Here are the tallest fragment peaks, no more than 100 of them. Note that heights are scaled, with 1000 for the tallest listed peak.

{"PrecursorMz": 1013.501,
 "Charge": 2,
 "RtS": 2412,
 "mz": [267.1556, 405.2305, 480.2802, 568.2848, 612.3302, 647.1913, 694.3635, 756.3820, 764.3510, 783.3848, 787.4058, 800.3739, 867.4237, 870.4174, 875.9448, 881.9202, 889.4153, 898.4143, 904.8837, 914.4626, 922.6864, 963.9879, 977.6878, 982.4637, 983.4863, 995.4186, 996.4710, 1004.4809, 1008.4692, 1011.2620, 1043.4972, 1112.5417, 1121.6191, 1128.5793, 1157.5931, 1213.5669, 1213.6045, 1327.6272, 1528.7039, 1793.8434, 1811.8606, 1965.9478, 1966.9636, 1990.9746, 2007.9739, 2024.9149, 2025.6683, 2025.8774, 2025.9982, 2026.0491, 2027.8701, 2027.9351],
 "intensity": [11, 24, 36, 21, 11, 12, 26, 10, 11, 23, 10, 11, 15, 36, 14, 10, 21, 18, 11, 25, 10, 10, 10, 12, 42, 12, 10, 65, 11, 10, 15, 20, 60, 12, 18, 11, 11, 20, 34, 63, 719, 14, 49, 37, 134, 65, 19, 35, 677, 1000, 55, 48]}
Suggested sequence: TLPSVNSNTELSSQYMVR
Confidence: 0.99
Alternative assignments: none
PTMs: none; Calculated monoisotopic mass: 2024.9837 Da; Share of listed intensity explained: 50%
Ions assigned: 405.2305 y3 +MVR, 568.2848 y4 +Y, 783.3848 y6 +SQ, 870.4174 y7 +S, 983.4863 y8 +L, 1112.5417 y9 +E, 1213.6045 y10 +T, 1327.6272 y11 +N, 1528.7039 y13 +NS, 1811.8606 y16 +PSV, 612.3302 b6, 914.4626 b9 +SNT, 1043.4972 b10 +E, 1793.8434 y16-H2O, 480.2802 b5-H2O, 1004.4809 precursor-H2O++, 2025.9982 precursor

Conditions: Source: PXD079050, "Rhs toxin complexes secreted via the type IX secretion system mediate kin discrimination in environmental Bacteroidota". In terms of species, the sample is from Chryseobacterium nematophagum. Experimental condition: material: culture supernatant (secreted proteins); genotype: wild type; time: overnight culture; extract: TCA precipitation. Protein cleavage by trypsin. The data come from timsTOF HT.